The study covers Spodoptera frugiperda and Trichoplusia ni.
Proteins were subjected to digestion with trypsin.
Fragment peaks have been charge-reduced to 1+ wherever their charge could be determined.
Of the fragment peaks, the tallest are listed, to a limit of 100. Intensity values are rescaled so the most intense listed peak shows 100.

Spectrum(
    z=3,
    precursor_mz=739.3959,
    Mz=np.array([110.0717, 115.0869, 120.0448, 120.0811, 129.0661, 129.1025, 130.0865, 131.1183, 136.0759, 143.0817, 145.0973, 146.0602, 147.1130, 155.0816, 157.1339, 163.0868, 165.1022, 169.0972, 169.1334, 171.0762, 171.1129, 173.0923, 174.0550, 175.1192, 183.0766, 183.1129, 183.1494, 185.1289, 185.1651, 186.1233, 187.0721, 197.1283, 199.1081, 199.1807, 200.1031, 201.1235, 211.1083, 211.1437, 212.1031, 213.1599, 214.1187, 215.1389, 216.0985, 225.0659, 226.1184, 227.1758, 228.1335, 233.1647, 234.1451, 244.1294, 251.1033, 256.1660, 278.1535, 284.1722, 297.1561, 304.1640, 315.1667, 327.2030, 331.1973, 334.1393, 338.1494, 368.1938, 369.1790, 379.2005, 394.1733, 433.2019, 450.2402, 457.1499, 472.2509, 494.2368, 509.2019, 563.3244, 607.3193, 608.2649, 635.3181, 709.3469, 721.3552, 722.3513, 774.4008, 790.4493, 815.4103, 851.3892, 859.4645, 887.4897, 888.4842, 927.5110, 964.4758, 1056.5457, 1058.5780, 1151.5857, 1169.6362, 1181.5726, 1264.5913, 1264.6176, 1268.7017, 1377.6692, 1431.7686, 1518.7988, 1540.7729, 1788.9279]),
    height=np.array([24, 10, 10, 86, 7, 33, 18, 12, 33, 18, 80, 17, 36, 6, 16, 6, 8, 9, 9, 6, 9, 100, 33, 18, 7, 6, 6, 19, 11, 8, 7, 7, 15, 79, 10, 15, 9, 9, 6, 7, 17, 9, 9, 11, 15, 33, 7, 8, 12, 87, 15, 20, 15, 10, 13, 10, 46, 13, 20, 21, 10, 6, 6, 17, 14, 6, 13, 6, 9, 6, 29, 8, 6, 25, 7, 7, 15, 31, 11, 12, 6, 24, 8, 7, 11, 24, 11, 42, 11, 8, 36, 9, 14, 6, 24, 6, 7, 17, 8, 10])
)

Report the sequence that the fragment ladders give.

The precursor at m/z 739.3959, charge 3+, has a neutral mass of 2215.166 Da.

Reading the y ions from the C-terminus, with water plus a proton (19.018) as the start:
y1 147.1130: +128.0952 = K
y2 278.1535: +131.0405 = M
y3 379.2005: +101.0470 = T
y4 450.2402: +71.0397 = A
y5 563.3244: +113.0842 = L/I
y7 790.4493: +227.1249 = perhaps A + R, or L/I + N, or Q + V (order unknown)
y8 927.5110: +137.0617 = H
y9 1056.5457: +129.0347 = E
y10 1169.6362: +113.0905 = L/I
y11 1268.7017: +99.0655 = V
y12 1431.7686: +163.0669 = Y
y13 1518.7988: +87.0302 = S
y ion 1788.9279: +270.1291 = perhaps N + R (order unknown)
Subtract the last y ion from the whole peptide (MH+): 427.25 = a gap (residues unknown)

Here is the b series, read from the N-terminus and starting from a proton (1.007):
b2 173.0923: +172.0850 = perhaps A + T (order unknown)
b3 244.1294: +71.0371 = A
b4 315.1667: +71.0373 = A
b ion 1540.7729: +1225.6062 = a gap (residues unknown)

Joining the ladders at b 315.1667 and y 1788.9279: 113.09 = L/I
Joining the ladders at b 1540.7729 and y 790.4493: 114.04 = N
Joining the ladders at b 1540.7729 and y 563.3244: 113.08 = L/I

Sequence with mass gaps: (172.0850 Da)AAL(270.1291 Da)SYVLEHNLLATMK. Each L may be isoleucine.

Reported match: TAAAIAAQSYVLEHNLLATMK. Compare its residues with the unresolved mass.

172.0850: TA, 172.085 by calculation
270.1291: AAQ, 270.133 by calculation
Whole peptide: calculated 2215.167 Da, measured 2215.166.

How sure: 99%
Fragment annotation:
147.1130,y1
278.1535,y2
379.2005,y3
450.2402,y4
563.3244,y5
790.4493,y7
927.5110,y8
1056.5457,y9
1169.6362,y10
1268.7017,y11
1431.7686,y12
1518.7988,y13
1788.9279,y16
173.0923,b2
244.1294,b3
315.1667,b4
1540.7729,b15
129.1025,y1-H2O
130.0865,y1-NH3
155.0816,b2-H2O
226.1184,b3-H2O
297.1561,b4-H2O
145.0973,a2
115.0869,int AA-CO
143.0817,int AA
157.1339,int AI-CO
185.1289,int AI
185.1651,int VL-CO
199.1807,int LL-CO
200.1031,int AQ
213.1599,int VL
214.1187,int AAA
216.0985,int QS
227.1758,int LL
228.1335,int NL
251.1033,int SY
256.1660,int AAI
327.2030,int AAAI
494.2368,int LEHN
110.0717,imm. H
136.0759,imm. Y